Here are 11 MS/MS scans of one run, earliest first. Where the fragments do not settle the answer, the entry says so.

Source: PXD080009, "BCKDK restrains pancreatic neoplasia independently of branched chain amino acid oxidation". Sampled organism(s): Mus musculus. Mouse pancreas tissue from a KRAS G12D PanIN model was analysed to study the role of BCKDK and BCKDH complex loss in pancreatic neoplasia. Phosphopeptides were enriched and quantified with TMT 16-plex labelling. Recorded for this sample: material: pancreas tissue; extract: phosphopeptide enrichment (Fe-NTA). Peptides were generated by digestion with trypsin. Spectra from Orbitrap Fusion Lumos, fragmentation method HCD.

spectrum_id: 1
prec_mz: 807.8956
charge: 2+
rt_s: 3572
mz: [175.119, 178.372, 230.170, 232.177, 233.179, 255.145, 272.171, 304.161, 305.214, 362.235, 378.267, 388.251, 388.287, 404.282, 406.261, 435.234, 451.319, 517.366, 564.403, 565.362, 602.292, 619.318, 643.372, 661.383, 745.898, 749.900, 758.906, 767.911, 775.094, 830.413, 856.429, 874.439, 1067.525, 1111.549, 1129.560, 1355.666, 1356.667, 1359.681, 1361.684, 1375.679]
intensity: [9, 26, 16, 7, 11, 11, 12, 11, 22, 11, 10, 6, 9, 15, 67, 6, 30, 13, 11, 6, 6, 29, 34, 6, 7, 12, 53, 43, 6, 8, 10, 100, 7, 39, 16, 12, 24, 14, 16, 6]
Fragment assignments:
175.119 y1
255.145 y2-NH3
272.171 y2
305.214 tag ion
378.267 a1
406.261 b1
435.234 y3
602.292 y5-NH3
619.318 y5
643.372 b4-H3PO4
758.906 precursor-H3PO4++
856.429 y8-H2O
874.439 y8
1111.549 y11-H3PO4
First choice: [TMTpro]-TPGT[Phospho]PGTPSYPR - high, 85%; else [TMTpro]-TPGTPGT[Phospho]PSYPR - very low, 15%
The doubt is over which residue is modified.

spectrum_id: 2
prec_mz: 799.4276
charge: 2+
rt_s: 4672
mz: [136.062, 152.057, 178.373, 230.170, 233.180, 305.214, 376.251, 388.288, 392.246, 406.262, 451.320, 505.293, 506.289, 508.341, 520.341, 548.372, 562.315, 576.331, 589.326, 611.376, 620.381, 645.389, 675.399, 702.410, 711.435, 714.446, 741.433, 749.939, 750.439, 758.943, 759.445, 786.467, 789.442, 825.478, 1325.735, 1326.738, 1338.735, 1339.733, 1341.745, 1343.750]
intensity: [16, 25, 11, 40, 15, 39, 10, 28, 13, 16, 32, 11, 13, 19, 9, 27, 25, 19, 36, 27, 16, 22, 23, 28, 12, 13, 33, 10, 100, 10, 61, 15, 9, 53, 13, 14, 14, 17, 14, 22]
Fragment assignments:
305.214 tag ion
406.262 b1
451.320 y1
508.341 y2
562.315 b3-H3PO4
675.399 b4-H3PO4
750.439 precursor-H3PO4++
825.478 y5
First choice: [TMTpro]-TSS[Phospho]LPGYGK[TMTpro] - low, 50%; else [TMTpro]-TS[Phospho]SLPGYGK[TMTpro] - low, 50%
The doubt is over which residue is modified.

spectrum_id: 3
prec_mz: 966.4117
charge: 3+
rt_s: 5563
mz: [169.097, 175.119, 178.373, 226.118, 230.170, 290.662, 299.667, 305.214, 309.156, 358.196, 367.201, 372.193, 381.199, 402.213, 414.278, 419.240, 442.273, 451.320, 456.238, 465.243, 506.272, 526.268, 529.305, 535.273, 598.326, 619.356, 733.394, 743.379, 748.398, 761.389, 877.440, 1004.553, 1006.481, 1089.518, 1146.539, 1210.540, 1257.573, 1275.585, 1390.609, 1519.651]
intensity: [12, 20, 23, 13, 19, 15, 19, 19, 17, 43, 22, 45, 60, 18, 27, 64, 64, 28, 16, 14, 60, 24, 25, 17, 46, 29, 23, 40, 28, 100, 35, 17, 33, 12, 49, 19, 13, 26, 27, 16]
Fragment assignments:
169.097 internal PA
175.119 y1
226.118 internal PAG
299.667 b3-H3PO4++
305.214 tag ion
381.199 b4-H3PO4++
402.213 y3-NH3
414.278 a1
419.240 y3
442.273 b1
465.243 b6-H3PO4++
506.272 y4
529.305 b2
598.326 b3-H3PO4
619.356 y5
748.398 y6
761.389 b4-H3PO4
877.440 y7
1006.481 y8
1089.518 y9-CH4SO
1146.539 y10-CH4SO
1210.540 y10
1275.585 y11-CH4SO
1390.609 y12-CH4SO
1519.651 y13-CH4SO
First choice: [TMTpro]-HSS[Phospho]YPAGTEEDEGM[Oxidation]EEELSPFR - high, 95%

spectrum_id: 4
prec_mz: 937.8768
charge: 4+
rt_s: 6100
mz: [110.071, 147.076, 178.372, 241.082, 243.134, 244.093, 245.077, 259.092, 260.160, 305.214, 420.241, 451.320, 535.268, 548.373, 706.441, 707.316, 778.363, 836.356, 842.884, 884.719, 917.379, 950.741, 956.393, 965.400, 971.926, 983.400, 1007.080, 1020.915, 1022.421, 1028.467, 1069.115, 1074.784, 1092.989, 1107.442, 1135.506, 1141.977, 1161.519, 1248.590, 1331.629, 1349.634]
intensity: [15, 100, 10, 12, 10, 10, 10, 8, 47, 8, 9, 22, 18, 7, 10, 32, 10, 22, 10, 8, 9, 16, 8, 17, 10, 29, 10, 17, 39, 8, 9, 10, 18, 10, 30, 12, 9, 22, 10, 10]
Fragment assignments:
110.071 immonium H
147.076 y1
241.082 internal EE-H2O
243.134 y2-NH3
244.093 internal QD
245.077 internal DE
259.092 internal EE
260.160 y2
305.214 tag ion
420.241 b1
535.268 b2
707.316 b4
778.363 b12-H3PO4++
836.356 b5
842.884 b13-H3PO4++
956.393 b14++
965.400 b6
971.926 b15-H3PO4++
1020.915 b15++
1022.421 b7
1028.467 b16-H3PO4++
1092.989 b17-H3PO4++
1135.506 b8
1141.977 b17++
1161.519 b18-H3PO4++
1248.590 b9
1331.629 b10-H2O
1349.634 b10
First choice: [TMTpro]-DDGDEEGLLTHS[Phospho]EEELEHS[Phospho]QDTDAEDGALQ - low, 50%; else [TMTpro]-DDGDEEGLLTHS[Phospho]EEELEHSQDT[Phospho]DAEDGALQ - low, 45%
The doubt is over which residue is modified.

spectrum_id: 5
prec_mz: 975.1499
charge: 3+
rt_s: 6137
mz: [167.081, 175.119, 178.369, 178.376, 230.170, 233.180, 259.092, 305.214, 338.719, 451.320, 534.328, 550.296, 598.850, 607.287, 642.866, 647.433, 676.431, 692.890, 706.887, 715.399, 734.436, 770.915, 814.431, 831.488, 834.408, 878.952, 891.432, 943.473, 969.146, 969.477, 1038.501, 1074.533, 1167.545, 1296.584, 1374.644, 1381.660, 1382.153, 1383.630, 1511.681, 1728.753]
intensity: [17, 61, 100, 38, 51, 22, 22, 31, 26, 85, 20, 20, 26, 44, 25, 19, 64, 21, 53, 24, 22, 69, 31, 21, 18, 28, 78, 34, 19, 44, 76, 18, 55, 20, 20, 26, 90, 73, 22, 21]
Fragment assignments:
175.119 y1
259.092 internal EE
305.214 tag ion
534.328 b4++
598.850 b5++
607.287 y5
706.887 b7++
770.915 b8++
814.431 b9++
834.408 y8
878.952 b10++
891.432 y9
943.473 b11++
969.146 precursor-H2O+++
969.477 precursor-NH3+++
1038.501 y10
1167.545 y11
1296.584 y12
1383.630 y13
1511.681 y14
First choice: [TMTpro]-K[TMTpro]GWSESEQSEEFGGGIATMER - very high, 99%

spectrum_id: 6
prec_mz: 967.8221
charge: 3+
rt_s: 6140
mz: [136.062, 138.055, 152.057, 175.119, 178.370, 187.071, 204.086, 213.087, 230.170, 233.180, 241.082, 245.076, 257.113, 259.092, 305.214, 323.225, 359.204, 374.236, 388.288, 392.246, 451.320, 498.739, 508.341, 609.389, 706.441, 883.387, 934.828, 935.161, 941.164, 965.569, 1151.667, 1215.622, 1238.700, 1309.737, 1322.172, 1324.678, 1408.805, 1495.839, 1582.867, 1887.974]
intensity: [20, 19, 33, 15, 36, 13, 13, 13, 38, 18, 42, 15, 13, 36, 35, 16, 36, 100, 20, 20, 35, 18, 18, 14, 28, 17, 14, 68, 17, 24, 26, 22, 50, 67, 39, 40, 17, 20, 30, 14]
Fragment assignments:
175.119 y1
305.214 tag ion
359.204 y3
392.246 b1
706.441 internal VSSK[TMTpro]
883.387 b6-H2O
935.161 precursor-H3PO4+++
965.569 y6
1151.667 y8
1238.700 y9
1309.737 y10
1408.805 y11
1495.839 y12
1582.867 y13
1887.974 y16
First choice: [TMTpro]-SPS[Phospho]ASSLSSMSSVASSVSSK[TMTpro]PSR - low, 45%; else [TMTpro]-S[Phospho]PSASSLSSMSSVASSVSSK[TMTpro]PSR - very low, 35%; else [TMTpro]-SPSAS[Phospho]SLSSMSSVASSVSSK[TMTpro]PSR - very low, 15%
The doubt is over which residue is modified.

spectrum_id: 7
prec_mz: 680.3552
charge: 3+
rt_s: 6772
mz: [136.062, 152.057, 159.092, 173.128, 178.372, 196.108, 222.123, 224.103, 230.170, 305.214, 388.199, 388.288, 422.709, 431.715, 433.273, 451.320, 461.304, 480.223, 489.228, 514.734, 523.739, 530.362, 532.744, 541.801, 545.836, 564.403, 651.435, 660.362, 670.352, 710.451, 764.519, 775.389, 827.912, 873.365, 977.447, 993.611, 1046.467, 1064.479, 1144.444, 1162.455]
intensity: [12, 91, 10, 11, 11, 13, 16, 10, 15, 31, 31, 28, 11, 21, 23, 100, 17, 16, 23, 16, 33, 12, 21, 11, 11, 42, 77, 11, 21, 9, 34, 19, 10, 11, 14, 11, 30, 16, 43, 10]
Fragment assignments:
305.214 tag ion
433.273 b1
451.320 y1
564.403 y2
651.435 y3
660.362 b4-H3PO4
764.519 y4
775.389 b5-H3PO4
873.365 b5
977.447 b7-H3PO4
1064.479 b8-H3PO4
1144.444 b8-H2O
1162.455 b8
First choice: [TMTpro]-QAS[Phospho]SDSDSILSLK[TMTpro] - moderate, 70%; else [TMTpro]-QASS[Phospho]DSDSILSLK[TMTpro] - very low, 25%
The doubt is over which residue is modified.

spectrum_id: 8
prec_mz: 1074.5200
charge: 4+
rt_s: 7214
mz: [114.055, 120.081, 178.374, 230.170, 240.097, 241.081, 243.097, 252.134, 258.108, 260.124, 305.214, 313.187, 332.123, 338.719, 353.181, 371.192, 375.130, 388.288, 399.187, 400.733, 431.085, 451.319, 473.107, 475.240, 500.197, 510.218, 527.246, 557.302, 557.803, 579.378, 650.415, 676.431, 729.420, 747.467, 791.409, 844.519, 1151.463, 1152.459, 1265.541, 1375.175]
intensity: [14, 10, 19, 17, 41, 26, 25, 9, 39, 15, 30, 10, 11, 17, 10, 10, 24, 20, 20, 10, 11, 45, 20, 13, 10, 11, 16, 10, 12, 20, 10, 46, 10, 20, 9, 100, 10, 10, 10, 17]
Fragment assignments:
114.055 b1
243.097 b2
305.214 tag ion
313.187 internal QLA
353.181 internal EQL-H2O
371.192 internal EQL
451.319 y1
500.197 b4
579.378 y2
650.415 y3
747.467 y4
844.519 y5
First choice: [Acetyl]-AEQEPT[Phospho]AEQLAQIAAENEEDEHSVNYK[TMTpro]PPAQK[TMTpro] - low, 40%; else [Acetyl]-AEQEPTAEQLAQIAAENEEDEHS[Phospho]VNYK[TMTpro]PPAQK[TMTpro] - very low, 35%; else [Acetyl]-AEQEPTAEQLAQIAAENEEDEHSVNY[Phospho]K[TMTpro]PPAQK[TMTpro] - very low, 15%
The doubt is over which residue is modified.

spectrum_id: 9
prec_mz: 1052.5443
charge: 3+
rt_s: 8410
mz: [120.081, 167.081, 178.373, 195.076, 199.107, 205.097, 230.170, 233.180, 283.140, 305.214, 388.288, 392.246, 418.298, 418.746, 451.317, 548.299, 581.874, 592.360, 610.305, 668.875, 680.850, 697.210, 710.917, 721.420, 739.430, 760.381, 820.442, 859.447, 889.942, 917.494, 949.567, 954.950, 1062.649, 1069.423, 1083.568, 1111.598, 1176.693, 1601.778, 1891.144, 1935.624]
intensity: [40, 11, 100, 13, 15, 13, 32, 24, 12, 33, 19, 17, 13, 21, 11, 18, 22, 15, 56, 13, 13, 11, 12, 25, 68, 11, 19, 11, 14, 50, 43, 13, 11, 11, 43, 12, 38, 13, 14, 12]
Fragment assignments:
120.081 immonium F
283.140 internal NPA
305.214 tag ion
392.246 b1
592.360 b3
610.305 y6
721.420 b4-H2O
739.430 b4
820.442 y8
917.494 y9
949.567 b6
1062.649 b7
1083.568 y11-H3PO4
1176.693 b8
First choice: [TMTpro]-SLSFPILNPALSQSSQPS[Phospho]PPLPGSHGR - high, 90%

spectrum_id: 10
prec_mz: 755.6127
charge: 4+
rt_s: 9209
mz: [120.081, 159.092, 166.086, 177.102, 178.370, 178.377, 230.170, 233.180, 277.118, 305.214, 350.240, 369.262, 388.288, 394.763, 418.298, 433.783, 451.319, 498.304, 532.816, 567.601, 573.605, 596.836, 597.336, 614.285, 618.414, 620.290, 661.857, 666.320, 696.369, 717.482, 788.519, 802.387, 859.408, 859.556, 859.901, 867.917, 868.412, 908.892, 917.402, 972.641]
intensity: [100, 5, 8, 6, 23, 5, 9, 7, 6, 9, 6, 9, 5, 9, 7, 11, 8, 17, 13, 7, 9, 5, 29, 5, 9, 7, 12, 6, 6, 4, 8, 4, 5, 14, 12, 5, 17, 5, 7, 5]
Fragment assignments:
120.081 immonium F
166.086 y1
277.118 y2-H2O
305.214 tag ion
418.298 b1
618.414 b3
717.482 b4
788.519 b5
859.556 b6
972.641 b7
First choice: [TMTpro]-IVTVAAISQDSNPAT[Phospho]PNVSTNMEEF - very low, 30%; else [TMTpro]-IVTVAAIS[Phospho]QDSNPATPNVSTNMEEF - very low, 20%; else [TMTpro]-IVTVAAISQDSNPATPNVS[Phospho]TNMEEF - very low, 15%; else [TMTpro]-IVTVAAISQDS[Phospho]NPATPNVSTNMEEF - very low, 15%
The doubt is over which residue is modified.

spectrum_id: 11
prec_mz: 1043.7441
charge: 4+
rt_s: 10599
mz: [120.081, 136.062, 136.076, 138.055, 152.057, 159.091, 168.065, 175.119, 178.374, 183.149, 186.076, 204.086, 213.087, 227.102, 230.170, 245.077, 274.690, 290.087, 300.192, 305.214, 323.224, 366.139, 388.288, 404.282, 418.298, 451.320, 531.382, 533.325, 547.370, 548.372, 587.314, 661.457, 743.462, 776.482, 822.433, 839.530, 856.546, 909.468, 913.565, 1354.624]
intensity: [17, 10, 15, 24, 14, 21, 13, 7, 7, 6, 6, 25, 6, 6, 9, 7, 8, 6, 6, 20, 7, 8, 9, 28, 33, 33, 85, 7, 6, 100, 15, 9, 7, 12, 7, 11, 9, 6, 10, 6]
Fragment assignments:
120.081 immonium F
136.076 immonium Y
274.690 y2++
305.214 tag ion
418.298 b1
451.320 y1
531.382 b2
548.372 y2
661.457 y3
776.482 y4
839.530 b5
First choice: [TMTpro]-LLPPNS[Phospho]SSSSFSYQFSDLDSAAVDSDMYDLPK[TMTpro] - very low, 10%; else [TMTpro]-LLPPNSS[Phospho]SSSFSYQFSDLDSAAVDSDMYDLPK[TMTpro] - very low, 10%; else [TMTpro]-LLPPNSSS[Phospho]SSFSYQFSDLDSAAVDSDMYDLPK[TMTpro] - very low, 5%; else [TMTpro]-LLPPNSSSS[Phospho]SFSYQFSDLDSAAVDSDMYDLPK[TMTpro] - very low, 5%
The doubt is over which residue is modified.